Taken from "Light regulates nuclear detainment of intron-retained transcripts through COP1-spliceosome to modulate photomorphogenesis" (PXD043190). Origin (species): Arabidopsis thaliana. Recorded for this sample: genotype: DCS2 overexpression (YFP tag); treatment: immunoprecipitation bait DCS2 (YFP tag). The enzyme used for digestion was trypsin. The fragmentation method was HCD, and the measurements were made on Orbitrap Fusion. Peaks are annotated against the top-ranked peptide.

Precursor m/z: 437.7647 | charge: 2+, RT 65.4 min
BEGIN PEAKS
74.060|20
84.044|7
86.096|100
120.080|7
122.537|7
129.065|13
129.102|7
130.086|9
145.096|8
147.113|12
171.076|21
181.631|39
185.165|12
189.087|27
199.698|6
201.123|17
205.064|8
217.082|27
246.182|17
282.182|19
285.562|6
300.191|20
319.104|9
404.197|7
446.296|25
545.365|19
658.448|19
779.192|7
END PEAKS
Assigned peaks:
| m/z | ion |
|---|---|
| 147.11 | y1 +K |
| 246.18 | y2 +V |
| 446.30 | y4 +SL |
| 545.37 | y5 +V |
| 658.45 | y6 +L |
| 217.08 | b2 +TD |
| 129.10 | y1-H2O |
| 130.09 | y1-NH3 |
| 74.06 | a1 |
| 189.09 | a2 |
| 201.12 | internal-SL |
| 282.18 | internal-LVS-H2O |
| 300.19 | internal-LVS |
| 86.10 | Imm-L/I |
Top hit: TDLVSLVK
Confidence in the match: very high, 99%
Molecular formula: C39H71N9O13
Precursor mass error: -2.6 ppm
Cleavages seen: 5 of 7
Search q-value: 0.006
Observed mass: 873.515 Da
Order taken from the database: T1-D2, S5-L6